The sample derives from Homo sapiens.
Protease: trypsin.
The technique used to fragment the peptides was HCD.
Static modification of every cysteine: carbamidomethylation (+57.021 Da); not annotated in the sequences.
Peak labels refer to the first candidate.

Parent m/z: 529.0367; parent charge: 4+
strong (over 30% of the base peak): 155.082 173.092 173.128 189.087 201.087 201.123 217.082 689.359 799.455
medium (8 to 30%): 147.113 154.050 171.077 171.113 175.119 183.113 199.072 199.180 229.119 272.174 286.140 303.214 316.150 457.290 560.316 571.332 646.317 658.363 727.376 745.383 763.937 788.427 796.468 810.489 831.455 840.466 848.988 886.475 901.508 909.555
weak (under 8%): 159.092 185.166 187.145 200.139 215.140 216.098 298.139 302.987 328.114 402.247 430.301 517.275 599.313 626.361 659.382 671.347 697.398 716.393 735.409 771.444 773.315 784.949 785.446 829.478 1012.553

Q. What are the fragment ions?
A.
147.113	y1
303.214	y2
560.316	y4
689.359	y5
788.427	y6
901.508	y7
763.937	y12++
799.455	y13++
848.988	y14++
201.087	b2
671.347	y5-H2O
173.092	a2
298.139	internal SEV-H2O
316.150	internal SEV

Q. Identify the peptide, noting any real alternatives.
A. AESEVANLRLELVEQERK
Confidence: firm, 99%